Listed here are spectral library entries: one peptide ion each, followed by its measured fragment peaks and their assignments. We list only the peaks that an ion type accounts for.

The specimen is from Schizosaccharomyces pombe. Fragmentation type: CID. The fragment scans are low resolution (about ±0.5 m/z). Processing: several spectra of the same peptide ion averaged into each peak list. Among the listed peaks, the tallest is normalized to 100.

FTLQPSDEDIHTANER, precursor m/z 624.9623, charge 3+
249.20;2[b2]  344.20;3[b3-18]  420.90;4[y7(2+)]  490.30;6[b4]  590.30;3[y5]
683.50;10[y12-18(2+)]  692.50;100[y12(2+)]  747.70;12[y13-18(2+) or y13-17(2+)]  756.50;4[y13(2+)]  813.10;18[y14(2+)]
Reliability: confident

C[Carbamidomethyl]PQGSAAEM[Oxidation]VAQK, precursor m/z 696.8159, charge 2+
258.00;11[b2]  346.30;8[y3]  369.20;12[b3-17]  386.10;11[b3]  443.20;9[b4]
512.10;8[b5-18]  559.40;38[y11-18(2+)]  568.50;15[y11(2+)]  583.30;9[b6-18]  592.40;16[y5]
687.70;100[precursor-18(2+)]  721.30;20[y6]  792.30;32[y7]  950.40;19[y9]  951.40;12[y9 13C]
1007.50;33[y10]  1008.40;12[y10 13C]  1118.30;17[b11]  1135.70;10[y11]
Reliability: confident